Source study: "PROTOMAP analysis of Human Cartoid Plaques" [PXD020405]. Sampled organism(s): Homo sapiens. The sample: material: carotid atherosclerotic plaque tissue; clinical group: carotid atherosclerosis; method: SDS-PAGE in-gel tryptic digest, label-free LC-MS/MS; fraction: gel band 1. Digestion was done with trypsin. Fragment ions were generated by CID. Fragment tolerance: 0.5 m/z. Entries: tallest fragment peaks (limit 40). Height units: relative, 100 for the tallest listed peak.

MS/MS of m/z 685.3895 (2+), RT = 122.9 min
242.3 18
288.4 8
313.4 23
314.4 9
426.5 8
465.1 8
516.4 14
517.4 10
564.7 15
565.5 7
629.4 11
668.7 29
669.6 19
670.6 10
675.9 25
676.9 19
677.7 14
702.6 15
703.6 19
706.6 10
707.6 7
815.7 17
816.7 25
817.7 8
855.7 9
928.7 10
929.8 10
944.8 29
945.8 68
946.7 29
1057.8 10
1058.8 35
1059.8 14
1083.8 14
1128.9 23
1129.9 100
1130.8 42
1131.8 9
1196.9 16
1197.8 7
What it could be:
#1 IQAIELE[Carbamidomethyl]DLLR: medium
#2 IQAIELED[Carbamidomethyl]LLR: very low
Protein: Biglycan (BGN, P21810); Taxon: Homo sapiens
Fragment matches under the best match: 944.8 is y7; 668.7 is b6; 313.4 is b3; 1128.9 is y9; 242.3 is b2; 815.7 is y6; 702.6 is y5; 516.4 is y4; 1057.8 is y8; 426.5 is b4; 288.4 is y2